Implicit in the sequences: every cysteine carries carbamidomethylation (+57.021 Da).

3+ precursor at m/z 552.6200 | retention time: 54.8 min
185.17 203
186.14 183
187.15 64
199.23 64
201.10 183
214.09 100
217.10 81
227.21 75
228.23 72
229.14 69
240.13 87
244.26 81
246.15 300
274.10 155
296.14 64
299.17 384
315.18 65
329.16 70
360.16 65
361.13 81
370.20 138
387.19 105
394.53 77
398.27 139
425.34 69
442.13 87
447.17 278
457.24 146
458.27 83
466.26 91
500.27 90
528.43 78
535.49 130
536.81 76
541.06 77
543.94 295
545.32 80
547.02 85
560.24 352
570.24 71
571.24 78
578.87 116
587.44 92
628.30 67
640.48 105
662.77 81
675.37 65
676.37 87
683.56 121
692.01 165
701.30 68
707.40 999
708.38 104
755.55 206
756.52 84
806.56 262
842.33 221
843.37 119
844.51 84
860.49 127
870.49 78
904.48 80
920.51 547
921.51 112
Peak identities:
m/z 244.26: y(2) +PK
m/z 315.18: y(3) +A
m/z 640.48: y(6) +TSH
m/z 842.33: y(8) +SN[Deamidated]
m/z 535.49: y(10)(2+) +NL
m/z 578.87: y(11)(2+) +S
m/z 692.01: y(13)(2+) +LL
m/z 274.10: b(2) +CI
m/z 387.19: b(3) +L
m/z 500.27: b(4) +L
m/z 587.44: b(5) +S
m/z 701.30: b(6) +N
m/z 246.15: a(2)
m/z 755.55: b(14)(2+) or y(7)
m/z 547.02: p-H2O(3+)
m/z 843.37: y(8) iso1
Proposed sequence: CILLSNLSN[Deamidated]TSHAPK (confidence 95%)
Modifications: deamidation on N9 | Chemical formula: C70H118N20O24S | Calculated monoisotopic mass: 1654.8349 Da | Cleavages seen: 9 of 14 | Organism: Mus musculus

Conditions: Origin (species): Mus musculus. Sample details: material: oncogene-expressing (E1A, HRas G12V) mouse embryonic fibroblasts; genotype: control shRNA (Renilla); medium: DMEM with 10% FBS. Digestion enzyme: trypsin. Spectra were acquired by HCD fragmentation; the instrument was Orbitrap Eclipse. MS2 resolution: low (0.5 m/z tolerance).